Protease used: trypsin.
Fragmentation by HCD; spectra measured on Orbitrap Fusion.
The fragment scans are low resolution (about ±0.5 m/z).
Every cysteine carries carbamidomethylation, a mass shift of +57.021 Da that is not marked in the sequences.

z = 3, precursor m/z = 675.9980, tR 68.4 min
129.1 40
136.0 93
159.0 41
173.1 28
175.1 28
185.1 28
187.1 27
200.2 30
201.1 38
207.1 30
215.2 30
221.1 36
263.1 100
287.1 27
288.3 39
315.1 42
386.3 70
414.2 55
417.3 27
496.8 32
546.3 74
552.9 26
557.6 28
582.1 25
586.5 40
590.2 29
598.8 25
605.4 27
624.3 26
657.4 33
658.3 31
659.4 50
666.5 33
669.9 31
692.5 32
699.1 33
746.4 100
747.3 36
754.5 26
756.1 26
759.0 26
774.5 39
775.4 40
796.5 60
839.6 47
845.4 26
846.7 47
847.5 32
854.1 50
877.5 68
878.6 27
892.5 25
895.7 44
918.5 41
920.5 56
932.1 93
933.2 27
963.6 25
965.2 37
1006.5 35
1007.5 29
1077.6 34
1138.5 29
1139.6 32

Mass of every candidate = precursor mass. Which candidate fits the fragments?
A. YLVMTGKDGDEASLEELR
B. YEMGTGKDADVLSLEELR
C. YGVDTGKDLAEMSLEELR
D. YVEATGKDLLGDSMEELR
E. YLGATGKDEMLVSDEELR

Answer: C

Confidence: almost certain, 99%
Marked peaks: y1 at 175.1, y2 at 288.3, y3 at 417.3, y4 at 546.3, y5 at 659.4, y6 at 746.4, y7 at 877.5, y8 at 1006.5, y9 at 1077.6, y14(2+) at 796.5, y15(2+) at 854.1, y17(2+) at 932.1, b2 at 221.1, Y immonium at 136.0, y6 iso1 at 747.3, y7 iso1 at 878.6, y8 iso1 at 1007.5